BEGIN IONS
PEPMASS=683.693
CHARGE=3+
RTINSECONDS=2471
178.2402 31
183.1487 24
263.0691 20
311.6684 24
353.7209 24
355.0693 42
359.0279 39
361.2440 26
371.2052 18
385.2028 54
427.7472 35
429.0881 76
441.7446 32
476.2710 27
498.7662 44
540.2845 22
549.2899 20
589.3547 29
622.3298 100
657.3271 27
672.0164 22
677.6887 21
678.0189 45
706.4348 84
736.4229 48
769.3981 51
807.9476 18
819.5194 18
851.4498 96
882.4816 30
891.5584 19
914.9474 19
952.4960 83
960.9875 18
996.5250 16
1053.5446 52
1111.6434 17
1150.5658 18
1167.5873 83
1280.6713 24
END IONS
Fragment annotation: 311.6684 [b5++] | 361.2440 [y3] | 385.2028 [b6++] | 441.7446 [b7++] | 476.2710 [y4] | 498.7662 [b8++] | 540.2845 [b9-H2O++] | 549.2899 [b9++] | 589.3547 [y5] | 622.3298 [b5] | 657.3271 [b11++] | 677.6887 [p-H2O+++] | 678.0189 [p-NH3+++] | 736.4229 [y6] | 769.3981 [b6] | 851.4498 [y7] | 882.4816 [b7] | 952.4960 [y8] | 960.9875 [y16++] | 996.5250 [b8] | 1053.5446 [y9] | 1150.5658 [y10-NH3] | 1167.5873 [y10] | 1280.6713 [y11]
Candidate sequences: {"KLNEHFLNTTDFLDTIK": "very strong, 99%"}
Monoisotopic mass: 2048.0579 Da
Matched intensity: 66%
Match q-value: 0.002
Species: Homo sapiens
Order taken from the database: L2-H5, T15-K17

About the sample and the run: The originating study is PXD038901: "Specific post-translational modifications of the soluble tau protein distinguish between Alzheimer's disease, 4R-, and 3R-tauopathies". Species of origin: Homo sapiens. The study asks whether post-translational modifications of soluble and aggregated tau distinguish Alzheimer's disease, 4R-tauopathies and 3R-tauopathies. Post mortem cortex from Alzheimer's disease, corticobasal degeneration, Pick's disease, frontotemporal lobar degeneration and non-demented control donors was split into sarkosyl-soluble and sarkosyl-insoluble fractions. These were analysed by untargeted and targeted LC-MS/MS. Recorded for this sample: material: post mortem brain cortex. enzyme=trypsin. Instrument: Orbitrap Fusion Lumos (fragmentation by HCD).